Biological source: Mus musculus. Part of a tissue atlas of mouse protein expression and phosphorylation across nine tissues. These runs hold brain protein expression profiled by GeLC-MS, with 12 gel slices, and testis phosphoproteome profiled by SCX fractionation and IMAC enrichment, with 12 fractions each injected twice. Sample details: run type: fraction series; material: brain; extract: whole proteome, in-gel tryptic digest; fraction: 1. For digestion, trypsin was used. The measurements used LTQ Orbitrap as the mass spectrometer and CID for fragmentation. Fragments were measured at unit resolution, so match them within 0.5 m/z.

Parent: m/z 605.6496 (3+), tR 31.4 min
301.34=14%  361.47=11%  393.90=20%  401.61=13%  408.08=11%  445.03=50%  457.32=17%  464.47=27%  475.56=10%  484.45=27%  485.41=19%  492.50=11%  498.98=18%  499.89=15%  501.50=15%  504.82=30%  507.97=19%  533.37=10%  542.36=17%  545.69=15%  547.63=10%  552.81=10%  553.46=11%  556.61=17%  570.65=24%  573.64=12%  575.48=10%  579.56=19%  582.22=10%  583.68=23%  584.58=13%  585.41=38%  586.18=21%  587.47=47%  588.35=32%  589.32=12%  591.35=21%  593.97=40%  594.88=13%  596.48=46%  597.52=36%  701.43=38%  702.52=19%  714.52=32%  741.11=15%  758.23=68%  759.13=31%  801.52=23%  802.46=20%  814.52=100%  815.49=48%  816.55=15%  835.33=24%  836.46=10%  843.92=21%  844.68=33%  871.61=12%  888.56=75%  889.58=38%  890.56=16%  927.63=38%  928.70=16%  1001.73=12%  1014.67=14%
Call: (cam)-SSRPDTLLSSEQRPGK
Estimated confidence: 55%
Lower-ranked matches: SSRPD(cam)TLLSSEQRPGK - 20%; something unlisted - 25%
Explained peaks, taking the likeliest candidate:
* 301.34 = y3
* 445.03 = y8 2+
* 457.32 = y4 or a4
* 464.47 = b8 2+
* 498.98 = b9-H2O 2+
* 501.50 = y9 2+
* 507.97 = b9 2+
* 585.41 = y5
* 701.43 = b6
* 702.52 = b6 isotope
* 714.52 = y6
* 758.23 = b13 2+
* 801.52 = y7
* 814.52 = b7
* 815.49 = b7 isotope
* 888.56 = y8
* 889.58 = y8 isotope
* 927.63 = b8
* 928.70 = b8 isotope
* 1001.73 = y9
* 1014.67 = b9